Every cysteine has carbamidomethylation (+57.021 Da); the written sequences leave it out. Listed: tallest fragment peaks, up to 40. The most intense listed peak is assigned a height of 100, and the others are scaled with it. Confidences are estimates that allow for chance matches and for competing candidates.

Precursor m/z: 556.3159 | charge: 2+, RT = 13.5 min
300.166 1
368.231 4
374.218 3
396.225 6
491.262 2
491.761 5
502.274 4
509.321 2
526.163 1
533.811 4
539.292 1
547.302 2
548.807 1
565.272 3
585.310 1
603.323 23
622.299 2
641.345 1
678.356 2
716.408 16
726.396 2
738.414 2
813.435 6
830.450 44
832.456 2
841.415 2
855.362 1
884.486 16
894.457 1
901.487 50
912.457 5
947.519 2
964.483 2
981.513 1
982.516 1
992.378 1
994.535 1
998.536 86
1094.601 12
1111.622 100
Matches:
1) LPANLTQAQR (0.99)
Mods: none; Molecular formula: C47H82N16O15; Monoisotopic mass: 1110.6146 Da; Precursor mass error: +2.4 ppm; Intensity explained: 81%; Neutral mass: 1110.617 Da
Ions assigned: 374.218 is y3; 502.274 is y4; 603.323 is y5; 716.408 is y6; 830.450 is y7; 901.487 is y8; 998.536 is y9; 396.225 is b4; 738.414 is b7; 585.310 is y5-H2O; 981.513 is y9-NH3; 491.262 is y9-NH3²⁺; 368.231 is a4; 1111.622 is precursor; 982.516 is y9-NH3 iso1

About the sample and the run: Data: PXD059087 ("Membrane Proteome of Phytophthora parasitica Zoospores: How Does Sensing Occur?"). Sample organism: Phytophthora nicotianae. Recorded for this sample: material: zoospore cell body membrane fraction; time: zoospore stage; medium: V8 liquid medium, then 2% water agar for 7 days, zoospores released in water; extract: membrane-enriched (Mem-PER), SDS-PAGE gel band in-gel tryptic digest. Proteins were cut into peptides with trypsin. The instrument in this experiment was timsTOF Pro.